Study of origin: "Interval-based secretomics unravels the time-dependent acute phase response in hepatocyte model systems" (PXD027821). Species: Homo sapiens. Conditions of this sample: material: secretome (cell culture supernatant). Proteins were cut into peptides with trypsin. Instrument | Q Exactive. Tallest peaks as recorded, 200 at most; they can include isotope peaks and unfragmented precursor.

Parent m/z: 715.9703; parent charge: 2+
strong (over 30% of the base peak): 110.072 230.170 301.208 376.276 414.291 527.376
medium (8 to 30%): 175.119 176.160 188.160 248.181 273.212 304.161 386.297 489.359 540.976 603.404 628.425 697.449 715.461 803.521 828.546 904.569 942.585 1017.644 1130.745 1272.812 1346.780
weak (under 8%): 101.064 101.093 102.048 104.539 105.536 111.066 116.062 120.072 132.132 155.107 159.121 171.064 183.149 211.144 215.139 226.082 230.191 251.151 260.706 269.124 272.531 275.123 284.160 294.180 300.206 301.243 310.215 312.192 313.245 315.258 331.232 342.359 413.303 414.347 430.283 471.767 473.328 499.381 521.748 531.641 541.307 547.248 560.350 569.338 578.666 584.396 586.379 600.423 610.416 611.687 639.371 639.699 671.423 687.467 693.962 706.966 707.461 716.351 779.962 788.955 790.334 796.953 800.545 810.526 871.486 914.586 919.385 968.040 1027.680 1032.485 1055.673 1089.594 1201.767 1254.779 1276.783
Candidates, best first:
1) (+229.16)-ALLTSLNLK(+229.16)	confident, 99%
PTMs: a TMT 6/10/11-plex tag on the N-terminus and a TMT 6/10/11-plex tag on K9 | Calculated mass: 1429.9274 Da | Precursor error: -0.9 ppm | Intensity explained: 61% | Backbone bonds with an ion: 7 of 8 | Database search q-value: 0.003 | From protein: Complement C5 (C5, P01031) | Protein's organism: Homo sapiens
Matched peaks: 230.170 cleaved tag, 301.208 b1, 414.291 b2, 376.276 y1, 527.376 b3, 273.212 a1, 904.569 y6, 603.404 y3, 803.521 y5, 628.425 b4, 386.297 a2, 942.585 b7, 489.359 y2, 1017.644 y7, 697.449 b5-H2O, 828.546 b6, 1130.745 y8, 1055.673 b8, 499.381 a3, 707.461 parent-NH3 2+, 810.526 b6-H2O, 914.586 a7, 610.416 b4-H2O, 586.379 y3-NH3, 1027.680 a8, 800.545 a6, 706.966 parent-H2O 2+, 215.139 internal-LT